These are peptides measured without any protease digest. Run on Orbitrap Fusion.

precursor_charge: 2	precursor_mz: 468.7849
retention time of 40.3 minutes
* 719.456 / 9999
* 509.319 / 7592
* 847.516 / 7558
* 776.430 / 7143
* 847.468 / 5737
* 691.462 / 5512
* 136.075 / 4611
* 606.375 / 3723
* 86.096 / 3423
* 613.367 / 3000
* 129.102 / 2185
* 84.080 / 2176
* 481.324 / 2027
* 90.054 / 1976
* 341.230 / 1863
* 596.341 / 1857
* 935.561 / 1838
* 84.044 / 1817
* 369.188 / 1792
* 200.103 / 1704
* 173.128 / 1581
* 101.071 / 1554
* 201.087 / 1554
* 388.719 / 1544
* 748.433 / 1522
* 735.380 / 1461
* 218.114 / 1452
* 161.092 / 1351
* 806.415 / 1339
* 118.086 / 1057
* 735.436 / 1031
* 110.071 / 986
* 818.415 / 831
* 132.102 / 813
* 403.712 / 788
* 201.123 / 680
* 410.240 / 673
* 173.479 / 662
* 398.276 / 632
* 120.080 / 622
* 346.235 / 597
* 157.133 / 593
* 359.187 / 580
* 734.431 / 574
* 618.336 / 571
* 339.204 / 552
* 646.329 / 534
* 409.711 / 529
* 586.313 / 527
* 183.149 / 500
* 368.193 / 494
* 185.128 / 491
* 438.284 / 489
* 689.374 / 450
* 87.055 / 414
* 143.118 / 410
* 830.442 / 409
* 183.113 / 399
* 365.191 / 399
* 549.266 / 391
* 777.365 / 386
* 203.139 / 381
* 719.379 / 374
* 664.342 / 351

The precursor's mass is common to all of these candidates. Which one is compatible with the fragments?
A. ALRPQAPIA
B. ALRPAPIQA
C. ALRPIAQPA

B, sequence ALRPAPIQA.

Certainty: confident, 99%
Peaks accounted for: 719.456: b7; 509.319: b5; 847.516: b8; 691.462: a7; 606.375: b6; 86.096: imm. L/I; 481.324: a5; 90.054: y1; 341.230: b3; 596.341: y6; 84.044: imm. Q-NH3; 200.103: y2-H2O; 101.071: imm. Q; 201.087: y2-NH3; 218.114: y2; 410.240: y4-H2O; 157.133: a2; 339.204: int. PIQ; 185.128: b2; 438.284: b4
Probable co-eluting peptide: KVGLTNYAA/2 at m/z 468.76, with 161.092: y2; 398.276: b4; 613.367: b6; 776.430: b7; 847.468: b8